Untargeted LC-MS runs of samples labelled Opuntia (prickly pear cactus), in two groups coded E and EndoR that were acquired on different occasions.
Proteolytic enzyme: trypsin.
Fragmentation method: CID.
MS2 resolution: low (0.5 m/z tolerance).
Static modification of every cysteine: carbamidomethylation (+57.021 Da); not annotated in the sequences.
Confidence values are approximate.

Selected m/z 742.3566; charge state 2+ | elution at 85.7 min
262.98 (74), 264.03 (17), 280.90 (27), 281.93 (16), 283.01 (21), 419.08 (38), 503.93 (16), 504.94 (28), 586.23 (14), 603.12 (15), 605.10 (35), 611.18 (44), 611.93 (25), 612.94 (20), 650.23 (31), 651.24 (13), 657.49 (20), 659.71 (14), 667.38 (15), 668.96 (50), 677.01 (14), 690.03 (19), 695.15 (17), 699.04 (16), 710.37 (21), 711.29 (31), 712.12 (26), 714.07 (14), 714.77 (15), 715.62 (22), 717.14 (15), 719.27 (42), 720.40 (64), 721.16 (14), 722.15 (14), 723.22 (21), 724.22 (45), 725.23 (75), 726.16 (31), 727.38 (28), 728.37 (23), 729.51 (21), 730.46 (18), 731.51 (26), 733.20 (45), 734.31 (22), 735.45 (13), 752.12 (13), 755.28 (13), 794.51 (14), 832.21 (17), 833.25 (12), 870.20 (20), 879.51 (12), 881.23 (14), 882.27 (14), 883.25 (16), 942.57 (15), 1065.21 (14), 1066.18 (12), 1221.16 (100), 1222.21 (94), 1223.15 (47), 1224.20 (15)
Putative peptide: NLDFLEM(+15.99)WRPF
Confidence: 98%
Mods: oxidation on M7 | Formula: C70H98N16O18S | Calculated mass: 1482.6966 Da | Explained intensity: 19% | Backbone bonds with an ion: 5 of 10 | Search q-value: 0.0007 | Specificity: one end was not made by the enzyme | Residues the ladder does not order: N1-L5, P10-F11
Peak annotations: 262.98 [y2], 419.08 [y3], 586.23 [b5-NH3], 603.12 [b5], 605.10 [y4], 611.18 [b9 2+], 714.07 [b6-H2O], 733.20 [precursor-H2O 2+], 752.12 [y5], 881.23 [y6], 1065.21 [b8]